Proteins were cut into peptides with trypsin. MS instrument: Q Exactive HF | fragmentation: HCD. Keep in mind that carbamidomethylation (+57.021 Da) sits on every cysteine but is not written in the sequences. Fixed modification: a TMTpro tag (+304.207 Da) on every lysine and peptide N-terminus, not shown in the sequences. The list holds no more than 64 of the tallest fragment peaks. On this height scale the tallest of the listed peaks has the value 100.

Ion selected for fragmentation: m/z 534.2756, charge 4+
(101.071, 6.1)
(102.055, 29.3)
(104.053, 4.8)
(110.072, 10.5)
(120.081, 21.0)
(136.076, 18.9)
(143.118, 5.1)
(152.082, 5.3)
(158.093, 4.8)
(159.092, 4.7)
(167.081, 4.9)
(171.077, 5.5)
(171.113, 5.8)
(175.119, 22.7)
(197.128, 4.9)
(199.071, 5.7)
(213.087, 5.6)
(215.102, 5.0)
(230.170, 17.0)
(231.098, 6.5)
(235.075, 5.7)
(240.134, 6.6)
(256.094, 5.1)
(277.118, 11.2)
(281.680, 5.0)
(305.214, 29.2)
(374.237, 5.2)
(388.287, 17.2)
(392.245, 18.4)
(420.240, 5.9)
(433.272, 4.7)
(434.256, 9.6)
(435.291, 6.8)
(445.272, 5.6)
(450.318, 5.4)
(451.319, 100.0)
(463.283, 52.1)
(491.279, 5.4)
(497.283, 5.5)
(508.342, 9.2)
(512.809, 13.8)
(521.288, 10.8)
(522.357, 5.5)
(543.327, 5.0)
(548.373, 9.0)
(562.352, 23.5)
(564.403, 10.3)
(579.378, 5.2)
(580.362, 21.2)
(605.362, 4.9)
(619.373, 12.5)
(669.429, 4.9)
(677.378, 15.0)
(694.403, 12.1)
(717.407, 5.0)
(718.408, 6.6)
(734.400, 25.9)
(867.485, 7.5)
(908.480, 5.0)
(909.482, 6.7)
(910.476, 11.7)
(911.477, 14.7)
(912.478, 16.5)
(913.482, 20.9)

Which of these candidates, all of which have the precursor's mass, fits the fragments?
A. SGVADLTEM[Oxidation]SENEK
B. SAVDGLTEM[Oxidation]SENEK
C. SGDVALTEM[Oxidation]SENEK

B, peptide SAVDGLTEM[Oxidation]SENEK. Matched b and y ions: 7 for A, 9 for B and 6 for C.

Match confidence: 99%
Peak labels:
102.055  immonium E
104.053  immonium M
281.680  y2-H2O^2
305.214  intact tag
392.245  b1
435.291  a2
445.272  b2-H2O
451.319  y1
463.283  b2
562.352  b3
580.362  y2
677.378  b4
694.403  y3
734.400  b5
910.476  y5